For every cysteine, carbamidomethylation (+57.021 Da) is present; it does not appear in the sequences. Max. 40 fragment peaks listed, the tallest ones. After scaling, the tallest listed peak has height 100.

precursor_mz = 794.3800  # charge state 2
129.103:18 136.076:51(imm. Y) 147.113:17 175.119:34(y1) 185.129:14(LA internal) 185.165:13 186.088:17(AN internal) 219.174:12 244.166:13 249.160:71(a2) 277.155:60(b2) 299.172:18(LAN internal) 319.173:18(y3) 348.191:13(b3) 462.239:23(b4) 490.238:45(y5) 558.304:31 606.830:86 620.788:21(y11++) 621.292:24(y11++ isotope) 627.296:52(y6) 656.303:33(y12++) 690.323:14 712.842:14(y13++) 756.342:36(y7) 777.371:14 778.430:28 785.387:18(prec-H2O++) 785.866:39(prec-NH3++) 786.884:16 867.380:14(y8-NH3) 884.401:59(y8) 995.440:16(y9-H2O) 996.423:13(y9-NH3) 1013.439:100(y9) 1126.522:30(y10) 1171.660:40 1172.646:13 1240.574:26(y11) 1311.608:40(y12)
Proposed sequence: YLANIEQQ[+0.9840]HGNSGR [secure]
Theoretical neutral mass: 1586.7437 Da
Error: +1.1 ppm
Cleavages seen: 11 of 13
Protein: Nuclear pore complex protein Nup50 (NUP50, Q9UKX7)
Organism: Homo sapiens

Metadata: Sample species: Homo sapiens. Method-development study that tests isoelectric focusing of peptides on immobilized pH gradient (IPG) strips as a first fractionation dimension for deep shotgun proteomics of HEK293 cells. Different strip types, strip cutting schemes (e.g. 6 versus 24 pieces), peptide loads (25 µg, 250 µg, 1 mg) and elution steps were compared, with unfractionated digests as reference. Conditions of this sample: run type: fraction series; strain: HEK293; material: cells; dose: 250 µg peptide; fraction: 06. Protease used: trypsin. The spectra were recorded with HCD fragmentation.